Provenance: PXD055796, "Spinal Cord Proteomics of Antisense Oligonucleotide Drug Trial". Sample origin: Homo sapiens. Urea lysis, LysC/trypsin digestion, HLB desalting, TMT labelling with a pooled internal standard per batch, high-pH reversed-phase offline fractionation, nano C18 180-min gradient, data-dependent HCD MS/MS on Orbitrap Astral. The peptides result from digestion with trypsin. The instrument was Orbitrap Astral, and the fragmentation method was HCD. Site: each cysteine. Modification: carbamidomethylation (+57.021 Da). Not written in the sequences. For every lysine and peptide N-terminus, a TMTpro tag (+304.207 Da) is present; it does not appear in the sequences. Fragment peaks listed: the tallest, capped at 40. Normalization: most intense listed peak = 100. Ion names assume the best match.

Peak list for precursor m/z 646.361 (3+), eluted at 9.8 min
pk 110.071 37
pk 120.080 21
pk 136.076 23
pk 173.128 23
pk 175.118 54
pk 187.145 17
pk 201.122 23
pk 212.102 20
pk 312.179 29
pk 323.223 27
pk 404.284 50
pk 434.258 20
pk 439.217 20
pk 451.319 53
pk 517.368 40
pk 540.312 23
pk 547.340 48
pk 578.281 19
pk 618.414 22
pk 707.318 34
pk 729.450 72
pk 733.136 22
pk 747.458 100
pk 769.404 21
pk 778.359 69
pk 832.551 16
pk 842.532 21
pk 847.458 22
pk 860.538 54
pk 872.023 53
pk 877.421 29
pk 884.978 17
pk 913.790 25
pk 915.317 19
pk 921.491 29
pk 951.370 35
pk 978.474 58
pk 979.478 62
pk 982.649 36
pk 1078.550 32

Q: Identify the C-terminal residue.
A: Arginine, R.

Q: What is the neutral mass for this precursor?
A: By the relation M = (m/z − 1.00728) × 3, M is 1936.061 Da.

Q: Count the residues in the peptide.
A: A total of 14 residues.

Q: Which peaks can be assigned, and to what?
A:
m/z 175.118: y_1 +R
m/z 312.179: y_2 +H
m/z 578.281: y_4 +EH
m/z 707.318: y_5 +E
m/z 778.359: y_6 +A
m/z 877.421: y_7 +V
m/z 439.217: y_7²⁺
m/z 978.474: y_8 +T
m/z 404.284: b_1 +V
m/z 517.368: b_2 +L
m/z 747.458: b_4 +ET
m/z 860.538: b_5 +L
m/z 729.450: b_4-H2O
m/z 842.532: b_5-H2O
m/z 618.414: a_3
m/z 832.551: a_5
m/z 173.128: VT-CO internal
m/z 201.122: VT internal
m/z 110.071: H immonium
m/z 979.478: y_8+i

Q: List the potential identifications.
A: VLETLVTVAEEHHR
Est. probability: 0.99

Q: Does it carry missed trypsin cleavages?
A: None present.

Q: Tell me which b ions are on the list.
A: b1, b2, b4 and b5.

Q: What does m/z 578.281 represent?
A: The identity of the m/z 578.281 peak is y_4: the last 4 residues (EHHR), charge 1+.

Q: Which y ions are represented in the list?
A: y1, y2, y4, y5, y6, y7 and y8.